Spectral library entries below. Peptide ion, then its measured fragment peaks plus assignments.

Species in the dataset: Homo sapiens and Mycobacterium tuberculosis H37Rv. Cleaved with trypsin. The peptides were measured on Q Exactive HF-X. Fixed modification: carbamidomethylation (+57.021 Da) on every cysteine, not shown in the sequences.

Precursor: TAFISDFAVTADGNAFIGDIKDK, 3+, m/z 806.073
101.071	92
102.055	70
110.071	171
120.081	999 (immonium F)
129.102	356 (y1-H2O)
130.086	127 (y1-NH3)
136.075	273
143.118	67
145.097	312 (a2)
147.113	197 (y1)
159.091	69
159.112	314
171.112	60
173.092	319 (b2)
173.128	74
175.119	77
187.107	352 (y3-NH3^2)
201.123	99
204.134	199
215.139	79
219.112	79
233.164	203
244.165	172
261.159	65
275.138	79
296.196	61
300.191	111
301.150	79
310.175	65
318.177	225
320.159	260 (b3)
334.139	58 (DFA internal)
350.134	116 (SDF internal)
383.228	195
390.234	61 (y3)
401.239	102
421.171	158 (SDFA internal)
431.260	67
482.296	135
496.240	68
503.318	82 (y4)
520.240	58
617.340	94
656.348	79
675.367	151 (y6)
712.889	124
733.372	70
788.453	90 (y7)
860.424	64
861.429	79
935.524	68 (y8)
994.536	91
997.483	148
998.486	240
1110.570	77
1111.572	215
1177.620	98 (y11)
1180.619	74
1210.639	82
1292.650	83 (y12)
1293.683	88
1311.688	103
1363.685	79 (y13)
1464.733	153 (y14)
Estimated confidence: 0.99

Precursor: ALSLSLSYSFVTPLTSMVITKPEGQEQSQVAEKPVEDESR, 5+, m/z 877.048
104.053	164 (immonium M)
110.072	127
120.081	999 (immonium F)
129.102	742
136.076	540 (immonium Y)
147.113	148
157.133	600 (a2)
171.113	145 (VA internal)
173.071	131
173.128	739 (LS-CO internal)
175.119	123 (y1)
183.149	309 (PL-CO internal)
185.128	382 (b2)
201.123	420 (LS internal)
211.144	216 (PL internal)
230.150	166 (TK internal)
233.128	476
244.165	141 (a3)
254.150	224 (b3-H2O)
261.090	146
261.123	586
262.151	180 (y2)
270.145	108
270.181	245
272.160	220 (b3)
294.181	338 (TPL-H2O internal)
312.191	198 (TPL internal)
367.233	121 (b4-H2O)
391.194	188 (y3)
408.191	391
436.255	111
454.266	181 (b5-H2O)
485.206	339 (SYSF internal)
530.264	118 (PLTSM internal)
584.274	277
614.298	141
629.332	161 (PLTSMV internal)
642.293	172
778.892	149
779.143	186
804.405	113
828.745	151 (y22^3)
831.384	724 (y7)
861.767	234 (y23^3)
904.479	117 (b9-H2O)
905.454	112 (y24^3)
934.459	211 (y25^3)
958.449	115 (y17^2)
959.476	206 (y8)
968.141	337 (y26^3)
1038.187	731 (y28^3)
1071.501	887 (y19^2)
1071.869	285 (y29^3)
1088.518	131 (y9)
1110.582	398
1111.586	626
1135.552	126 (y20^2)
1159.558	250 (y10)
1181.624	128
1182.628	274
1186.072	257 (y21^2)
1242.615	244 (y22^2)
1345.686	231
1492.755	267
Estimated confidence: 0.99

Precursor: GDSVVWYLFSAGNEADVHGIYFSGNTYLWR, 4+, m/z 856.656
101.071	105
102.055	57 (immonium E)
110.071	211 (immonium H)
120.081	999 (immonium F)
129.102	292
136.075	482 (immonium Y)
143.118	59
147.113	80
157.133	351
159.091	203 (immonium W)
159.112	74 (SV-CO internal)
175.119	190 (y1)
185.128	522
185.164	141
187.107	66 (SV internal)
191.117	94
199.180	100
200.103	76
213.159	138
219.112	102
227.102	58
227.175	58
233.165	66
235.119	91
239.175	70
242.076	100 (b3-H2O)
249.159	146 (YL-CO internal)
260.087	123 (b3)
277.154	116 (YL internal)
284.196	400
286.155	151 (VW internal)
298.211	69
313.151	182
322.154	140 (WY-CO internal)
331.161	57 (a4)
341.145	215 (b4-H2O)
347.171	63
350.149	143 (WY internal)
359.155	141 (b4)
361.198	110 (y2)
397.280	170
418.209	66 (y6-NH3^2)
430.228	56 (a5)
440.213	66 (b5-H2O)
449.219	66 (VWY internal)
458.226	61 (b5)
463.233	58 (WYL internal)
474.281	146 (y3)
637.345	185 (y4)
738.393	99 (y5)
807.387	88
871.429	108
909.456	126 (y7)
996.488	168 (y8)
1100.013	102 (y19^2)
1127.519	57
1135.536	61 (y20^2)
1143.555	140 (y9)
1170.545	61 (y21-NH3^2)
1179.049	135 (y21^2)
1252.584	87 (y22^2)
1306.620	157 (y10)
1476.723	170 (y12)
1613.784	71 (y13)
Estimated confidence: 0.99